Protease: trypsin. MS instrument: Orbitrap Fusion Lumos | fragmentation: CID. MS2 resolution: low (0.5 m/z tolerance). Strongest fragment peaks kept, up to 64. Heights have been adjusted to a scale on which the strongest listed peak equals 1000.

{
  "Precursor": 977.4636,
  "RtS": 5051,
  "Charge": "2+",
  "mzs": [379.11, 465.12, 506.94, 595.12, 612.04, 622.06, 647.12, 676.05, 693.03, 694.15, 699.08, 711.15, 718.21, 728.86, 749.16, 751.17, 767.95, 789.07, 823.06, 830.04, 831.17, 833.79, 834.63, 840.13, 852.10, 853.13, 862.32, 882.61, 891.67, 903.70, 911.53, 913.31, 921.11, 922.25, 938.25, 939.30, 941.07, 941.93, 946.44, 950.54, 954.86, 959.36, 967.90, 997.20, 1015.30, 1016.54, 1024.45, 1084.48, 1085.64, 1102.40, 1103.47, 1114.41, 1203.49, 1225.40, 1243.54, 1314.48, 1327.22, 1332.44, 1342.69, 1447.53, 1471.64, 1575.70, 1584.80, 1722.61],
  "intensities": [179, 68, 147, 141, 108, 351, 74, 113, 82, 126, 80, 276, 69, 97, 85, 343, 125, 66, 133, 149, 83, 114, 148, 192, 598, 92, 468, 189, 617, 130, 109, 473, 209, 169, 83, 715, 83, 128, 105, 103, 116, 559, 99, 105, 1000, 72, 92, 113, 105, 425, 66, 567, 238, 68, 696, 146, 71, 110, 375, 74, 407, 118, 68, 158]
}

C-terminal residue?
Arginine, written R.

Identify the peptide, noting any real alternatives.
{"GNPTLEVEVYTEDGAFGR": "99%"}

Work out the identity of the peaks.
y(3) 379.11, y(5) 506.94, y(6) 622.06, y(7) 751.17, y(8) 852.10, y(9) 1015.30, y(10) 1114.41, y(11) 1243.54, y(12) 1342.69, y(13) 1471.64, y(14) 1584.80, y(16)^2+ 891.67, b(6) 612.04, b(7) 711.15, b(8) 840.13, b(9) 939.30, b(10) 1102.40, b(11) 1203.49, b(12) 1332.44, b(13) 1447.53, b(15) 1575.70, b(16) 1722.61, y(9)-18 997.20, y(11)-18 1225.40, b(5)-18 465.12, b(6)-17 595.12, b(7)-18 693.03, b(7)-17 694.15, b(8)-17 823.06, b(10)-18 1084.48, b(12)-18 1314.48, y(8) iso1 853.13, b(10) iso1 1103.47